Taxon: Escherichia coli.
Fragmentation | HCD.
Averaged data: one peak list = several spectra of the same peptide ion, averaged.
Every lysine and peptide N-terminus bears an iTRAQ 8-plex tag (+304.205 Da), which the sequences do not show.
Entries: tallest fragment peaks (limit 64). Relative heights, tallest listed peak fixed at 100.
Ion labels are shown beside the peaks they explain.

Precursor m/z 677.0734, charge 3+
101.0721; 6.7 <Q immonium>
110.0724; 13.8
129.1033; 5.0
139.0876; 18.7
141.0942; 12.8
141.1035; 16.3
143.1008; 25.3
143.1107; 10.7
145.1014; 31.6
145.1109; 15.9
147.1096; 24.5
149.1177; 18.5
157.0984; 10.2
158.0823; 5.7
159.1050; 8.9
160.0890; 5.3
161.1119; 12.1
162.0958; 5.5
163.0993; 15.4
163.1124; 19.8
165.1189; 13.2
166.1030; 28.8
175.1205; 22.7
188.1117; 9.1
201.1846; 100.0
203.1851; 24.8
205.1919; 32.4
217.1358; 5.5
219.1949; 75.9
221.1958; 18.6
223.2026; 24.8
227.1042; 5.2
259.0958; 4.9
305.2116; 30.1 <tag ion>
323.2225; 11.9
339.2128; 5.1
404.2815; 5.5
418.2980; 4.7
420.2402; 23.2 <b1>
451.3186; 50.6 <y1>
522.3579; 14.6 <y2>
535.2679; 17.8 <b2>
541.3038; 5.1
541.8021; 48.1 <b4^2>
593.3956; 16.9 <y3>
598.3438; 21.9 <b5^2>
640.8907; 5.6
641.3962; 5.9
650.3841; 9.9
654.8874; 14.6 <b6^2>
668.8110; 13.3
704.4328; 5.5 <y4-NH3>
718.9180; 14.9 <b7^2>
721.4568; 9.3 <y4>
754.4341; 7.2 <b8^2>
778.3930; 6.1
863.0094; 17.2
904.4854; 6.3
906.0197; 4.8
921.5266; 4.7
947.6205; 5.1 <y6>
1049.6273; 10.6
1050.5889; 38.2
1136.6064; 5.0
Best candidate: DDKDLLQAAK
Assignment confidence: 99%
Chemical formula: C68[13C]21H153N22[15N]3O27; Share of listed intensity explained: 26%; Cleavages seen: 8 of 9; Protein match: Cyclic di-GMP-binding protein (bcsB, P37652); Organism: Escherichia coli